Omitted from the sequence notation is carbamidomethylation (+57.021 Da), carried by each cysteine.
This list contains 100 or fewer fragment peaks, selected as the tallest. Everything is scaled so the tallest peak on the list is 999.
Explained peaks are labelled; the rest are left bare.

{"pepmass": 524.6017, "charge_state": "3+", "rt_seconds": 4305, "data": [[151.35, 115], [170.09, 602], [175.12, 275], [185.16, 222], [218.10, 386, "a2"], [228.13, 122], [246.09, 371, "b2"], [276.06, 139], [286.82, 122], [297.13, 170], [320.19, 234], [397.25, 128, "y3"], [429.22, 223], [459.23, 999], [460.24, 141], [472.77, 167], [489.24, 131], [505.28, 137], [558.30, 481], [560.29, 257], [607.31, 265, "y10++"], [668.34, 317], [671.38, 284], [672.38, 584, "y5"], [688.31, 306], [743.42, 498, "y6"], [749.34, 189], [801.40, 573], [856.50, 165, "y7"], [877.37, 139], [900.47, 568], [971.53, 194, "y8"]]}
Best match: NMLNQDLAFQHIK
Reliability: 0.99
PTMs: none | Formula: C69H110N20O20S | Precursor mass error: -5.9 ppm | Matched intensity: 27% | Bonds covered: 7 of 12 | Protein match: Lysophospholipase-like protein 1 (Lyplal1, A0A8C2QJB4) | Location: 44-56 | Protein's organism: Cricetulus griseus | Precursor neutral mass: 1570.783 Da | Order not fixed by the main ion series: N1-M2, N4-Q5, F9-Q10, H11-K13

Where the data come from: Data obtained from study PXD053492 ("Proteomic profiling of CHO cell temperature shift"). The sample was obtained from Cricetulus griseus. Cells were lysed in RIPA buffer with sonication, then digested with trypsin by semi-automated SP3. Peptides were separated by nano C18 reversed-phase LC with a 150 min gradient and analysed by Orbitrap DDA (top 20 HCD) in positive mode. Conditions of this sample: strain: CHO-K1 (monoclonal antibody producing); material: cells; medium: SFM-II; treatment: temperature shift to 31 °C. The digesting enzyme was trypsin. Spectra were acquired by HCD fragmentation; the instrument was Orbitrap Eclipse.